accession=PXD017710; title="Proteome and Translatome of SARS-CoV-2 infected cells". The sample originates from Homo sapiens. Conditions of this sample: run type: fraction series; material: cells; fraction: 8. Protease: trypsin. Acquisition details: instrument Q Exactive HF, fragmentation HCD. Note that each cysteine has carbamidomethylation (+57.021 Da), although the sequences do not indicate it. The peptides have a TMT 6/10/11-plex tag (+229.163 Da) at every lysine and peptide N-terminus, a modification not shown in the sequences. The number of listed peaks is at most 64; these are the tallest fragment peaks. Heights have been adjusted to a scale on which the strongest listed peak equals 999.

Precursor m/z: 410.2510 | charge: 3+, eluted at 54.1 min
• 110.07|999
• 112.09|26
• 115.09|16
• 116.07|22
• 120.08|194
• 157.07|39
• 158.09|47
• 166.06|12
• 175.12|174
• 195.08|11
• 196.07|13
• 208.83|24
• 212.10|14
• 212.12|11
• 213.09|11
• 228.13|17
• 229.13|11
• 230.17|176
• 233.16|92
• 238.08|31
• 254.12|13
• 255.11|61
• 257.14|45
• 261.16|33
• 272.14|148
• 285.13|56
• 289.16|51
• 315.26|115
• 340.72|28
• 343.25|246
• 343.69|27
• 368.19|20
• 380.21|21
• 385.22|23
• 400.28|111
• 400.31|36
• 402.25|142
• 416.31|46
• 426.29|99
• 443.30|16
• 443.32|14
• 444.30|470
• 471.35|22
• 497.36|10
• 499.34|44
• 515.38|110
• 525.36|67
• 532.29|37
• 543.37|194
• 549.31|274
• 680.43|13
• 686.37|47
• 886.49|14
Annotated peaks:
ion	m/z
y1	175.12
y2	289.16
y3	402.25
y4	549.31
y5	686.37
y5^2	343.69
y7	886.49
b1	343.25
b2	444.30
b3	543.37
b4	680.43
b4^2	340.72
y1-NH3	158.09
y2-NH3	272.14
y3-NH3	385.22
y4-NH3	532.29
b2-H2O	426.29
b3-H2O	525.36
a1	315.26
a2	416.31
a3	515.38
int IN	228.13
int FI-CO	233.16
int HF-CO	257.14
int FI	261.16
int HF	285.13
imm H	110.07
imm R-NH3	112.09
imm F	120.08
intact tag	230.17
Interpretation: ITVHFINR (0.99)
Modified residues: only the fixed ones
Monoisotopic mass: 1227.7291 Da
Precursor error: +1.7 ppm
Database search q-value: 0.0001
Source protein: Adrenodoxin, mitochondrial (FDX1, P10109)
Species: Homo sapiens